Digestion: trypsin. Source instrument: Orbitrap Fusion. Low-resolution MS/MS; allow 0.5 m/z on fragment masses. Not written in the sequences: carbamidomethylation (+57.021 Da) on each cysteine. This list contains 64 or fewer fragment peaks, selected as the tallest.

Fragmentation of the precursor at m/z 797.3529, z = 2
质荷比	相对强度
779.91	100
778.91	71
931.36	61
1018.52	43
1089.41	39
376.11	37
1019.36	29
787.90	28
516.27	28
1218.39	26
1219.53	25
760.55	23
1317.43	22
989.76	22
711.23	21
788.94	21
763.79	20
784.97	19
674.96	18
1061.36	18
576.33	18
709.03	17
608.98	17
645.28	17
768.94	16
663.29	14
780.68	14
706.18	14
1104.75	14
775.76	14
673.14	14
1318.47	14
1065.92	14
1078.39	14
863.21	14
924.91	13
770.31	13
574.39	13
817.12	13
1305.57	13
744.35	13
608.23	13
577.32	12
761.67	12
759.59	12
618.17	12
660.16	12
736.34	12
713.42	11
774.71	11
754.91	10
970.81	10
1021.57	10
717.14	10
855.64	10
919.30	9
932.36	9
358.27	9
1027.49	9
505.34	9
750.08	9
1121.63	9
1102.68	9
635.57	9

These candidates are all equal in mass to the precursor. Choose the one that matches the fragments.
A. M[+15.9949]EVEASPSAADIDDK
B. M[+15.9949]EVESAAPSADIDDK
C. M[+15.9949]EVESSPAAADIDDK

Candidate A. The number of matched b and y ions is 12 for A, 10 for B and 7 for C.

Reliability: 99%
Peak identities:
376.11: b3
505.34: b4
576.33: b5
645.28: b6-H2O
663.29: b6
931.36: y9
932.36: y9 M+1
1018.52: y10
1019.36: y10 M+1
1089.41: y11
1218.39: y12
1317.43: y13
1318.47: y13 M+1